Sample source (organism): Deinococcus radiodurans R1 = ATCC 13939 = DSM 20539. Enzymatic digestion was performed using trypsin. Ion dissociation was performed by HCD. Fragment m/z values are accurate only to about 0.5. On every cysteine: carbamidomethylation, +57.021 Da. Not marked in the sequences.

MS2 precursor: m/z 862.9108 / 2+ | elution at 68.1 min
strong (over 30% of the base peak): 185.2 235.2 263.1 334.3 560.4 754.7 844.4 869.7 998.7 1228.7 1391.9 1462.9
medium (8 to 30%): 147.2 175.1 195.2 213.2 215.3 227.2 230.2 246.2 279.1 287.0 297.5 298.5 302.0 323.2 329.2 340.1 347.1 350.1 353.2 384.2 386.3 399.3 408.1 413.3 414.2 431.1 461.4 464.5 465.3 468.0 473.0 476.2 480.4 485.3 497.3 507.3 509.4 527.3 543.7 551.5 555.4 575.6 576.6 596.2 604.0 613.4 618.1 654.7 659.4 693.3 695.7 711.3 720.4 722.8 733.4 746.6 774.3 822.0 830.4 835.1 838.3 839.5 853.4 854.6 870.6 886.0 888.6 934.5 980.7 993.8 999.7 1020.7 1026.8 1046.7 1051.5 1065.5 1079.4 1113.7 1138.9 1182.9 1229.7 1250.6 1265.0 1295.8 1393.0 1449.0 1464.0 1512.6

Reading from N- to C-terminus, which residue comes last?
Arginine, written R.

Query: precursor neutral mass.
Evaluating 2 × (m/z − 1.00728) gives 1723.807 Da.

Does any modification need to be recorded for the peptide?
Negative.

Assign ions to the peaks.
175.1 y1 +R, 347.1 y3 +GD, 461.4 y4 +N, 560.4 y5 +V, 659.4 y6 +V, 869.7 y8 +PL, 998.7 y9 +E, 1113.7 y10 +D, 1228.7 y11 +D, 1391.9 y12 +Y, 1462.9 y13 +A, 263.1 b2 +VY, 334.3 b3 +A, 497.3 b4 +Y, 980.7 y9-H2O, 235.2 a2, 870.6 y8 13C, 999.7 y9 13C, 1229.7 y11 13C, 1393.0 y12 13C, 1464.0 y13 13C

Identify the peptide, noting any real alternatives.
1) VYAYDDEPLVVNGDR | 0.99

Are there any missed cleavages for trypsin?
No.